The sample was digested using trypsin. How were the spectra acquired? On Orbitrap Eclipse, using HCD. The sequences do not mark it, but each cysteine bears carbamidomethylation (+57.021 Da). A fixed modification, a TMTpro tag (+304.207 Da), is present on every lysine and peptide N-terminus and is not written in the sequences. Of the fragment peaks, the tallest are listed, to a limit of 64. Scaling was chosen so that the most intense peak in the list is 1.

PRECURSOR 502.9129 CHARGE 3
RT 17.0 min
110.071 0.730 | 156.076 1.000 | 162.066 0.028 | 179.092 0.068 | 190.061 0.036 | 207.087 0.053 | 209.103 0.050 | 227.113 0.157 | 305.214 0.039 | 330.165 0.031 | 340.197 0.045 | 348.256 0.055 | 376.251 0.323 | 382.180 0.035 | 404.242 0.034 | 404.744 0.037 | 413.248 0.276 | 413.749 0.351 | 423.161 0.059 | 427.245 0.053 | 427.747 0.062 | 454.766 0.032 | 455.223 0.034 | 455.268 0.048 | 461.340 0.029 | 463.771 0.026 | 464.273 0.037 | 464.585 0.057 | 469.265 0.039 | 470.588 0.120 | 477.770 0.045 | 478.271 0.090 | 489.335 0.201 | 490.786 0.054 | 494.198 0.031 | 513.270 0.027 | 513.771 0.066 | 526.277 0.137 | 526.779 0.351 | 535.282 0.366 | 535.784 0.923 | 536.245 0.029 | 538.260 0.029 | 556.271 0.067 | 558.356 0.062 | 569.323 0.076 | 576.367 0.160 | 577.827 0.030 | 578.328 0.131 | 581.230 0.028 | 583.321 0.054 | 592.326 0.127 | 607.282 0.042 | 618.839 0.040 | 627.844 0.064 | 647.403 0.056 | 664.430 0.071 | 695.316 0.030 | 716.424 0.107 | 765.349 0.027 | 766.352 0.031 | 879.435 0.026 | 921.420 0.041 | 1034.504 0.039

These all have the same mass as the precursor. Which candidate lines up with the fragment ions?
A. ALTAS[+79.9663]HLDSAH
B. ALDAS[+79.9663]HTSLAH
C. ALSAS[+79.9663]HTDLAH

C, ALSAS[+79.9663]HTDLAH.

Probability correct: 99%
Assigned peaks: 156.08 y1; 227.11 y2; 340.20 y3; 455.22 y4; 556.27 y5; 376.25 b1; 489.34 b2; 576.37 b3; 647.40 b4; 209.10 y2-H2O; 538.26 y5-H2O; 558.36 b3-H2O; 716.42 b5-H3PO4; 427.25 b6-H3PO4++; 1034.50 b7-H2O; 477.77 b7-H3PO4++; 535.28 b8-H3PO4++; 348.26 a1; 461.34 a2; 330.17 int. TDL; 110.07 H immonium; 305.21 intact tag